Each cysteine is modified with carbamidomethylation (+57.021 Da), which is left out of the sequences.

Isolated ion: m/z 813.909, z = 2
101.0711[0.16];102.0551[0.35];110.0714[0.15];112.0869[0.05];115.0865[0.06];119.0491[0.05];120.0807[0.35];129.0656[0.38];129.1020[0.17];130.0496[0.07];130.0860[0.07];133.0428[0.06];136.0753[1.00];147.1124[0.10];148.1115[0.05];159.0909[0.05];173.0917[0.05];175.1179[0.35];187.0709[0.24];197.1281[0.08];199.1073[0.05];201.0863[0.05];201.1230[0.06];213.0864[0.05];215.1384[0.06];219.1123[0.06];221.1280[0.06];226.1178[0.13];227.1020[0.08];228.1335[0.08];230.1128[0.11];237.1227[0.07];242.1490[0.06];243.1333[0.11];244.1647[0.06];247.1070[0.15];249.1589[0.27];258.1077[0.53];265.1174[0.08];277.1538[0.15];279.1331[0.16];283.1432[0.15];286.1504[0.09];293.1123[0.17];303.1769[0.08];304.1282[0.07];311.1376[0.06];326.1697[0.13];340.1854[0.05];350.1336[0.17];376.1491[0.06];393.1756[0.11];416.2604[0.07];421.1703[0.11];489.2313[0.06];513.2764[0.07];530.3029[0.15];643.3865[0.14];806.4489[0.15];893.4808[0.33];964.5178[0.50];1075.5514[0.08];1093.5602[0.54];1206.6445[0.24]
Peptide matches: {"AGEYLEASYLNLQR": 0.99}
Chemical formula: C72H111N19O24 | Theoretical neutral mass: 1625.8049 Da | Share of listed intensity explained: 72% | Cleavages seen: 12 of 13 | Taxon: Rattus norvegicus | Neutral mass: 1625.803 Da | Residues the ladder does not order: A1-G2
Fragment matches: 101.0711 -> a2+ | 102.0551 -> E immonium | 112.0869 -> R-NH3 immonium | 129.0656 -> b2+ | 136.0753 -> Y immonium | 173.0917 -> int EA-CO | 175.1179 -> y1+ | 187.0709 -> int GE | 201.0863 -> int EA | 215.1384 -> int LE-CO | 228.1335 -> int LN | 230.1128 -> a3+ | 242.1490 -> int LQ | 243.1333 -> int LE | 249.1589 -> int YL-CO | 258.1077 -> b3+ | 265.1174 -> int EY-CO | 277.1538 -> int YL | 286.1504 -> y2-NH3+ | 293.1123 -> int EY | 303.1769 -> y2+ | 350.1336 -> int GEY | 393.1756 -> a4+ | 416.2604 -> y3+ | 421.1703 -> b4+ | 513.2764 -> y4-NH3+ | 530.3029 -> y4+ | 643.3865 -> y5+ | 806.4489 -> y6+ | 893.4808 -> y7+ | 964.5178 -> y8+ | 1075.5514 -> y9-H2O+ | 1093.5602 -> y9+ | 1206.6445 -> y10+

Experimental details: Sample origin: Rattus norvegicus. Digestion was done with trypsin.